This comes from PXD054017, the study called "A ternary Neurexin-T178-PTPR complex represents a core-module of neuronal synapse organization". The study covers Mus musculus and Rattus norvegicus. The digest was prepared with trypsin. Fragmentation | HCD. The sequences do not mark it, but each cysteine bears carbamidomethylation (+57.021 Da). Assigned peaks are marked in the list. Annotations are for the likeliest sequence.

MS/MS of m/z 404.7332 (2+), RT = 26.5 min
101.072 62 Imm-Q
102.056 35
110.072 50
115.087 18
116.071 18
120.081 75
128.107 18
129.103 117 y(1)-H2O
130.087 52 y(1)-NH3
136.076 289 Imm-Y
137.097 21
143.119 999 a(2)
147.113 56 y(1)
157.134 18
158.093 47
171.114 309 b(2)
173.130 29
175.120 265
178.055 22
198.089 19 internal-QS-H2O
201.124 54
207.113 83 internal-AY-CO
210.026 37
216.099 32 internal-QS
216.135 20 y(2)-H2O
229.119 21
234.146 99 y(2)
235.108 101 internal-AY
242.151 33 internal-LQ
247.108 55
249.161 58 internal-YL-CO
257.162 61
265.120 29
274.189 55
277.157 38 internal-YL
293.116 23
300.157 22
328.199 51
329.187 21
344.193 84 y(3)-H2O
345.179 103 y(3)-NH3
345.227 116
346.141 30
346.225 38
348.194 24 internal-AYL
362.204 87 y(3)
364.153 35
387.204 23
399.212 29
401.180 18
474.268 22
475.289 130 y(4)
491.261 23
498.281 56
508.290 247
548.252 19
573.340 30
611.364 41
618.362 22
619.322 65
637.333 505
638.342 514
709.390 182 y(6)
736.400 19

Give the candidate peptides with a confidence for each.
  VAYLQSK, 0.99
Likely co-fragmented peptide: AVEYAVR/2 at m/z 404.22, with y(1) 175.12, y(2) 274.19, b(3) 300.16, y(3) 345.23, y(4) 508.29, y(5) 637.33, y(6) 736.40